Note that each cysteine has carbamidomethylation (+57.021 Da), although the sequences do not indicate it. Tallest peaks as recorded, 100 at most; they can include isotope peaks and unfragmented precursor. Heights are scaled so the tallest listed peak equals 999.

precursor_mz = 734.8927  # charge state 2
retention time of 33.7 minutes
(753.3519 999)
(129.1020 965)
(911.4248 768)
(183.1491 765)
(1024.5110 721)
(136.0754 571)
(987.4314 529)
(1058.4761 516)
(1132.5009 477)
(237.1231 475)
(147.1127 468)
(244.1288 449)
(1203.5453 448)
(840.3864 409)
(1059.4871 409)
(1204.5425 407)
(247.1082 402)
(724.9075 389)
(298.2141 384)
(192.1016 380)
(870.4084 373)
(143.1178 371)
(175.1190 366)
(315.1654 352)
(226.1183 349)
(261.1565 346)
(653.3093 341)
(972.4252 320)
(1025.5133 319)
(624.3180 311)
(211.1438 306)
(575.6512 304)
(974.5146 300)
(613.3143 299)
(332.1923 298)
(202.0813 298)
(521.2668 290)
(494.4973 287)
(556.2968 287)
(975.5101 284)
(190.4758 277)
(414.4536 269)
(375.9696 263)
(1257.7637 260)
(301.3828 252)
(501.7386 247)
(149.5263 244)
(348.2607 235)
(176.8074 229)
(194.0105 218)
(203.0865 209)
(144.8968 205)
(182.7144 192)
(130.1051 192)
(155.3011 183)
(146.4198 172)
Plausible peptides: {"(+26.02)-AIFHETDALIANK": "60%"}
Observed mass: 1467.771 Da
Peak labels:
y(1)-H2O	129.1020
b(8)	911.4248
a(2)	183.1491
b(9)	1024.5110
y(1)	147.1127
y(2)-NH3	244.1288
b(7)	840.3864
int. ALI	298.2141
y(3)-NH3	315.1654
y(2)	261.1565
b(9) M+1	1025.5133
b(5)	624.3180
b(2)	211.1438
y(9)	974.5146
y(3)	332.1923
y(9) M+1	975.5101
y(1)-H2O M+1	130.1051

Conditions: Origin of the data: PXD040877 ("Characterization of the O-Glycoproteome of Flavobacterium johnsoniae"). Species of origin: Flavobacterium johnsoniae UW101. Recorded for this sample: strain: UW101; extract: SDS-PAGE gel bands, trypsin digest. The sample was digested using trypsin. Instrument of acquisition: Orbitrap Fusion Lumos.